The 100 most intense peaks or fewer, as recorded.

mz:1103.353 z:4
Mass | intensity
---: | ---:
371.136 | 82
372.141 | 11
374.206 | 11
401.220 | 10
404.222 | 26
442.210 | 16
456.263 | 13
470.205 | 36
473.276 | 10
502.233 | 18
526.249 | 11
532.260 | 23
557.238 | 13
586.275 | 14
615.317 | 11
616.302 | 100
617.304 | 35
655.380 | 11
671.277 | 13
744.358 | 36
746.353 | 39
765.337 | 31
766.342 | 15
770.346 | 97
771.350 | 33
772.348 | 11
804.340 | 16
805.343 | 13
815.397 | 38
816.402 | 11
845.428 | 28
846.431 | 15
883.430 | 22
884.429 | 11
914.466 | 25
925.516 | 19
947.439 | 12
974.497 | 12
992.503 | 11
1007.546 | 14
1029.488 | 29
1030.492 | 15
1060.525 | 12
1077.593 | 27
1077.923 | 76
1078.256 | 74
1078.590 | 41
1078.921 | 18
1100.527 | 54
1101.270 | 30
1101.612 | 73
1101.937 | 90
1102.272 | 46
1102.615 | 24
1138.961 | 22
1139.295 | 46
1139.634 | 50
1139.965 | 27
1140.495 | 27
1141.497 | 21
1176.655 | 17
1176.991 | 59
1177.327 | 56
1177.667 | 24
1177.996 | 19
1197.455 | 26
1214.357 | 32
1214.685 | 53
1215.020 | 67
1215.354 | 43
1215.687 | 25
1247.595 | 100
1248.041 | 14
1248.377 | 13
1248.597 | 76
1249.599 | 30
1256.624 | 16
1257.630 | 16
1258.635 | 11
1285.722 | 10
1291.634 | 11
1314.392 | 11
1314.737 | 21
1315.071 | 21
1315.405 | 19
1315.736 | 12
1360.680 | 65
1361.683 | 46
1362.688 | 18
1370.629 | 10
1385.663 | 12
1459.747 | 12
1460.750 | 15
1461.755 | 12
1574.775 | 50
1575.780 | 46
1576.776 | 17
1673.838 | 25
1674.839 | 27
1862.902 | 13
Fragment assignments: {"925.516": "y16++", "1077.593": "y28+++", "1101.270": "y29+++ +A", "1138.961": "y30+++ +L", "1176.655": "y31+++ +L", "1214.357": "y32+++ +L", "1314.392": "y35+++ +SNV", "371.136": "b3 +[Gln->pyro-Glu]-QMQ", "470.205": "b4 +V", "557.238": "b5 +S", "671.277": "b6 +N", "770.346": "b7 +V", "883.430": "b8 +L", "442.210": "a4", "372.141": "b3 isotope", "771.350": "b7 isotope", "772.348": "b7 2nd isotope", "884.429": "b8 isotope", "1077.923": "y28+++ isotope", "1078.256": "y28+++ 2nd isotope", "1078.590": "y28+++ 3rd isotope", "1101.612": "y29+++ isotope", "1101.937": "y29+++ 2nd isotope", "1102.272": "y29+++ 3rd isotope", "1139.295": "y30+++ isotope", "1139.634": "y30+++ 2nd isotope", "1139.965": "y30+++ 3rd isotope", "1176.991": "y31+++ isotope", "1177.327": "y31+++ 2nd isotope", "1177.667": "y31+++ 3rd isotope", "1214.685": "y32+++ isotope", "1215.020": "y32+++ 2nd isotope", "1215.354": "y32+++ 3rd isotope", "1314.737": "y35+++ isotope", "1315.071": "y35+++ 2nd isotope", "1315.405": "y35+++ 3rd isotope"}
Peptide: [Gln->pyro-Glu]-QMQVSNVLLLAPEGVRPLQVLEYPQFHQLALRPDSVLTK, 90%
Modified residues: cyclisation to pyroglutamate on the N-terminus; Chemical formula: C201H325N53O56S; Matched intensity: 47%; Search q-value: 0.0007

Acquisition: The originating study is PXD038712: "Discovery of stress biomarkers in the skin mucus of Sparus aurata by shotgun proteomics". The sample was taken from Sparus aurata. Sample details: material: skin mucus; treatment: repeated net-handling. Cleaved with trypsin. MS used: Q Exactive.